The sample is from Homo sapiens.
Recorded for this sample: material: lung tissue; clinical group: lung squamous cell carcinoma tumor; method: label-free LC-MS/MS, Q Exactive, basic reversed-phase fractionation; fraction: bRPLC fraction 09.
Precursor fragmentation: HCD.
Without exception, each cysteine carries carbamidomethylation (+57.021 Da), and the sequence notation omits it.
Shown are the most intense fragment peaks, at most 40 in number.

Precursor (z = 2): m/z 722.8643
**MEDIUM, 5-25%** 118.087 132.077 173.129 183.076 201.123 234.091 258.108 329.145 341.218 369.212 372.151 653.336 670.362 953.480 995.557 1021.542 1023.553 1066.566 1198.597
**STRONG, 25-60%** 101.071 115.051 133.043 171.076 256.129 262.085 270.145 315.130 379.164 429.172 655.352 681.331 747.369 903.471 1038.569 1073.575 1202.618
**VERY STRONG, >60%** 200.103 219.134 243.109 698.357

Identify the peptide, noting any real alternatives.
{"(+43.01)-AQEGLRPGTLCTV": "confident"}

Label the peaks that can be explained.
118.087 = y1; 219.134 = y2; 379.164 = y3; 747.369 = y7; 903.471 = y8; 1073.575 = y10; 1202.618 = y11; 115.051 = b1; 243.109 = b2; 372.151 = b3; 429.172 = b4; 698.357 = b6; 953.480 = b9; 1066.566 = b10; 201.123 = y2-H2O; 681.331 = b6-NH3; 670.362 = a6; 1038.569 = a10; 234.091 = int CT-CO; 256.129 = int PGT; 258.108 = int QE; 262.085 = int CT; 315.130 = int QEG; 369.212 = int PGTL; 101.071 = immonium Q; 133.043 = immonium C(cam)